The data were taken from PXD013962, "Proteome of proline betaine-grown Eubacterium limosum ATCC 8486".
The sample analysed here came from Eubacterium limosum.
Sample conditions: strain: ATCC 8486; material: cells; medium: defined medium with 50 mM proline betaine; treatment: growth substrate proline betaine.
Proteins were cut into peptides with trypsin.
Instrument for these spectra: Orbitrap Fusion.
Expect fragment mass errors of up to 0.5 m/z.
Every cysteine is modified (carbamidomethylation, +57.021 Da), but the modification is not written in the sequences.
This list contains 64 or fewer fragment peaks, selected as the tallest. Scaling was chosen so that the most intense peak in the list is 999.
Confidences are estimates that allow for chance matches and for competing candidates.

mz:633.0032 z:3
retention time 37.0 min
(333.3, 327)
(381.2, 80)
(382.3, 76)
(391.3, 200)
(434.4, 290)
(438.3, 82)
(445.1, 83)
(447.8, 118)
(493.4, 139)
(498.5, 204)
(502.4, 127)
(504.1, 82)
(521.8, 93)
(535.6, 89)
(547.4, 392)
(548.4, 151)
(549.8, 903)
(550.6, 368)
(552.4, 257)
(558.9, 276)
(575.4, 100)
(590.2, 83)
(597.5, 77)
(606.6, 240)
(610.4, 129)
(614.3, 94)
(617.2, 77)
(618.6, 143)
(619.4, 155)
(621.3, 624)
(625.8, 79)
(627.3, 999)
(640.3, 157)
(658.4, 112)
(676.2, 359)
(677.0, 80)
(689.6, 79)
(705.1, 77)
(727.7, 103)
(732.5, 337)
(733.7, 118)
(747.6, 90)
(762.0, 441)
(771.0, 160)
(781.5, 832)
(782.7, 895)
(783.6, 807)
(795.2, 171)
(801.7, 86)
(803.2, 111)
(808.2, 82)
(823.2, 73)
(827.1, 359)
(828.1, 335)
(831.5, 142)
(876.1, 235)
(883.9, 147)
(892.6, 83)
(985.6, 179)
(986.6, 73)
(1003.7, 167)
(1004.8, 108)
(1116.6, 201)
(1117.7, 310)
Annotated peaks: 333.3: y3, 434.4: y4, 547.4: y5, 781.5: y7, 391.3: y7(2+), 447.8: y8(2+), 498.5: y9(2+), 892.6: y17(2+), 831.5: b8, 1003.7: b10, 502.4: b10(2+), 1116.6: b11, 558.9: b11(2+), 676.2: b13(2+), 732.5: b14(2+), 876.1: b17(2+), 985.6: b10-H2O, 493.4: b10-H2O(2+), 549.8: b11-H2O(2+), 627.3: precursor-H2O(3+), 548.4: y5+i, 986.6: b10-H2O+i, 1004.8: b10+i
Peptide: LPDTAYGLATIYAITGEK (99%)
Modifications: none | Molecular formula: C87H137N19O28 | Calculated mass: 1895.9880 Da | Mass error: -0.1 ppm | Share of listed intensity explained: 47% | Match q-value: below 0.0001 | Taxon: Eubacterium limosum | Observed mass: 1895.988 Da